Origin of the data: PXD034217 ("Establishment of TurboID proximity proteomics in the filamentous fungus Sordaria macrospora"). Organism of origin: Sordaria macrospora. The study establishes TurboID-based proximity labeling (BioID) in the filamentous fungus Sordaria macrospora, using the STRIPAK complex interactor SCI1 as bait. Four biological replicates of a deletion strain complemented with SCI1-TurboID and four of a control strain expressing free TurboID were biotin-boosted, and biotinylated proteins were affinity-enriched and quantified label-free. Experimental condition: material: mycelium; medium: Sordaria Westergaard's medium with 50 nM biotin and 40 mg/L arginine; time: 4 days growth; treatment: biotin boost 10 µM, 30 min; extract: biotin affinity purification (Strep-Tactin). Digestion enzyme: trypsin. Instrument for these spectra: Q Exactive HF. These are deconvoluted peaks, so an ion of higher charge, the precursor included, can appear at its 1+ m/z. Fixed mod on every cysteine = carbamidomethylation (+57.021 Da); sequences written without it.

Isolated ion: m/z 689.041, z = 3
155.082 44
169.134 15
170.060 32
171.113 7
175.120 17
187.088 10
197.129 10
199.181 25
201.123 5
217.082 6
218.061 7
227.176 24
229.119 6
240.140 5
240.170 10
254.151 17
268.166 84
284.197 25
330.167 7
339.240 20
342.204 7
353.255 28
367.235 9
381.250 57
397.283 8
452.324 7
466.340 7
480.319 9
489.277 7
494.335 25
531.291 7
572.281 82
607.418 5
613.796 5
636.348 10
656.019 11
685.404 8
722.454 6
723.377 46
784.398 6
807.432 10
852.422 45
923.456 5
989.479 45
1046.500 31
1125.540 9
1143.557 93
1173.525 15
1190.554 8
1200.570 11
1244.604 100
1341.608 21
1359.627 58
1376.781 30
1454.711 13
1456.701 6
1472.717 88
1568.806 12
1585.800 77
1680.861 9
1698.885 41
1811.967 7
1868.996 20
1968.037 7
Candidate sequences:
1) VPGLLIIDTPGHESFSNLR, 0.99
Formula: C93H149N25O28
Backbone bonds with an ion: 16 of 18
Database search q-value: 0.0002
Taxon: Sordaria macrospora
Observed mass: 2064.101 Da
Order taken from the database: S16-L18
Matched peaks:
155.08,internal-PG
169.13,a2
171.11,internal-GL
175.12,y1
197.13,b2
199.18,internal-LL-28
201.12,internal-ID-28
217.08,internal-DT
227.18,internal-LL
229.12,internal-ID
254.15,b3
268.17,internal-PGL
284.20,internal-GLL
330.17,internal-IDT
339.24,a4
342.20,internal-IID
367.24,b4
381.25,internal-PGLL
397.28,internal-GLLI
452.32,a5
480.32,b5
489.28,y4
494.34,internal-PGLLI
572.28,y10^2
607.42,internal-PGLLII
613.80,y11-18^2
636.35,y5
656.02,y18^3
723.38,y6
784.40,y14-18^2
852.42,y7
989.48,y8
1046.50,y9
1125.54,y10-18
1143.56,y10
1244.60,y11
1359.63,y12
1454.71,y13-18
1472.72,y13
1585.80,y14
1680.86,y15-18
1698.89,y15
1811.97,y16
1869.00,y17